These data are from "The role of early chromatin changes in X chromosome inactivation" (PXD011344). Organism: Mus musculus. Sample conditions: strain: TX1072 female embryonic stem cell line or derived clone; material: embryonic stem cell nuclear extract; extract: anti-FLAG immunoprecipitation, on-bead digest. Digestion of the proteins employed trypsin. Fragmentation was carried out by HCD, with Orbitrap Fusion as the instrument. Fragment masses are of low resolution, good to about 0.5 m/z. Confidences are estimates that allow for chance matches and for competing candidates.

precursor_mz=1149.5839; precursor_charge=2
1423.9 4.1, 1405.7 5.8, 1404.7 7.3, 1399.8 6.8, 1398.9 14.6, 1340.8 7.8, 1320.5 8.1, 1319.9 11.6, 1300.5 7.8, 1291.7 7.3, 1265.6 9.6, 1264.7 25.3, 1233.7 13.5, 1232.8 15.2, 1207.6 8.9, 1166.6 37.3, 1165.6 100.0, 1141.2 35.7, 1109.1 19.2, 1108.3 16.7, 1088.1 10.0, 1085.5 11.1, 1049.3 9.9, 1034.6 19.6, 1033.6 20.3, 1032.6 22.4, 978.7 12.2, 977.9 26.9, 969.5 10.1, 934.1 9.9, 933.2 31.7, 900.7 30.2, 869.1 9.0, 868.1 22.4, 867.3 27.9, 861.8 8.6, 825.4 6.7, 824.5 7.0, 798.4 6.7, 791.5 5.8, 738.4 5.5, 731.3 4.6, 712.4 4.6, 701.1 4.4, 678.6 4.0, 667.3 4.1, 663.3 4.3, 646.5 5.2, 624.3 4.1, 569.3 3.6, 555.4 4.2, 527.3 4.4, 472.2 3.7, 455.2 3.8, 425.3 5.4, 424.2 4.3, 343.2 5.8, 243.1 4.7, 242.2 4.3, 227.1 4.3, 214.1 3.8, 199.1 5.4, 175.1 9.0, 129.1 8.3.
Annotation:
175.1 y1+
343.2 y3+
527.3 y5+
738.4 y8+
969.5 y11+
1165.6 y13+
1264.7 y14+
663.3 y7-H2O+
555.4 b6-H2O+
1398.9 b15-H2O+
1166.6 y13+ 13C
1265.6 y14+ 13C
1399.8 b15-H2O+ 13C
Match: SLPTSSSSSSLVPVSGSGPGPSPAR
How sure: 90%
Mods: none
Molecular formula: C96H160N28O37
Error: +1.4 ppm
Intensity explained: 30%
Backbone bonds with an ion: 7 of 24
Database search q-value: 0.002
Protein's organism: Mus musculus
Precursor neutral mass: 2297.153 Da
Order not fixed by the main ion series: S1-L11, P13-V14, S15-S17, G18-G20, P21-S22, P23-A24